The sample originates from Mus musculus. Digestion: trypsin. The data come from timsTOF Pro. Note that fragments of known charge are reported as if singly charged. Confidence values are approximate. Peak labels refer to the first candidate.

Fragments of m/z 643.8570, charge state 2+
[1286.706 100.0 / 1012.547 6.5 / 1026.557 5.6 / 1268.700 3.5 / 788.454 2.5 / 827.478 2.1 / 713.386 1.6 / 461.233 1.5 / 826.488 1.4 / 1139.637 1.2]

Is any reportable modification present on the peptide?
Reportable modification: yes; hydroxyisobutyrylation on K5.

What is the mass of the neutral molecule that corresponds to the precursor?
Neutral mass: 1285.699 Da; formula: (m/z − 1.00728) × 2.

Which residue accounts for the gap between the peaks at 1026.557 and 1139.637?
The match is leucine or isoleucine (L/I): gap 113.080, residue mass 113.084.

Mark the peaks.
[(461.233, "y4"), (788.454, "y6"), (1026.557, "y8"), (1139.637, "y9"), (713.386, "b5"), (826.488, "b6"), (1012.547, "b8"), (1286.706, "parent")]

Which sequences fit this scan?
1. FLTHK(hib)LADQK [0.90]

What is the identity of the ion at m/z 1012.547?
m/z 1012.547 represents b8, namely the first 8 residues (FLTHKLAD), charge 1+.